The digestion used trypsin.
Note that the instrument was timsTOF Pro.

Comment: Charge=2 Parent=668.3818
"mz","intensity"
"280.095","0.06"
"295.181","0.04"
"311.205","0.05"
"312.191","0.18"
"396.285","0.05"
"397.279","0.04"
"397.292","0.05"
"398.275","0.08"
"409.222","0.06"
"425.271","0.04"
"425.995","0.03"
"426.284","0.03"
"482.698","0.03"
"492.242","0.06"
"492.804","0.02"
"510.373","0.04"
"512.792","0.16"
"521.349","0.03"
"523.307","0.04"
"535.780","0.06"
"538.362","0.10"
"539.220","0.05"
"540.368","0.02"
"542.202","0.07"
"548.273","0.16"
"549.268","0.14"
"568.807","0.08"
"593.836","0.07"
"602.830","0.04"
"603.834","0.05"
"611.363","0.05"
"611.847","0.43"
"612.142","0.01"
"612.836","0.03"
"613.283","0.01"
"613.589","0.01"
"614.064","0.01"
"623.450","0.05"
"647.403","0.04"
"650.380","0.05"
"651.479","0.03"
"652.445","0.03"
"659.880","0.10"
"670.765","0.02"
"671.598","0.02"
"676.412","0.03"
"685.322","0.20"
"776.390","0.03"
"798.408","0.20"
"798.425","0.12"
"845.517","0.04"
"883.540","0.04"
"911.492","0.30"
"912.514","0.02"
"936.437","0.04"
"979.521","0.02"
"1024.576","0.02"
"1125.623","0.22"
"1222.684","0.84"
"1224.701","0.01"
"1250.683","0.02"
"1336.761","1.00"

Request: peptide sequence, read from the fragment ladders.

The uncharged mass of the precursor at m/z 668.3818 (2+) is 1334.749 Da.

Here is the y series, read from the C-terminus and starting from water plus a proton (19.018):
y 548.273: +529.255 = a gap, not read here
y 685.322: +137.049 = H
y 798.408: +113.086 = L/I
y 911.492: +113.084 = L/I
y 1024.576: +113.084 = L/I
y 1125.623: +101.047 = T
y 1222.684: +97.061 = P
Subtracting the last y ion from MH+: 113.07 = L/I

Stepping through the b ions from the N-terminus, beginning from a proton (1.007):
b 312.191: +311.184 = a gap, not read here
b 425.271: +113.080 = L/I
b 538.362: +113.091 = L/I
b 845.517: +307.155 = a gap, not read here
End of the b ladder to MH+ - H2O: 472.23 = a gap, not read here

Given the precursor mass, the b ion at 845.517 and the y ion at 548.273 break bonds that are 57.03 apart: G

Partial sequence: LPTLLLHG(472.23 Da). Leu and Ile weigh the same, so both are written L.

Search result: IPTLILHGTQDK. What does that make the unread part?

- TQDK: calculated 472.228, observed 472.23
Peptide mass: 1334.756 Da (calculated).

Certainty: 0.99
Assigned peaks:
y5	548.273
y6	685.322
y7	798.408
y8	911.492
y9	1024.576
y9^2	512.792
y10	1125.623
y11	1222.684
y11^2	611.847
b3	312.191
b4	425.271
b5	538.362
b8	845.517
y11-H2O^2	602.830
a4	397.279
prec-NH3^2	659.880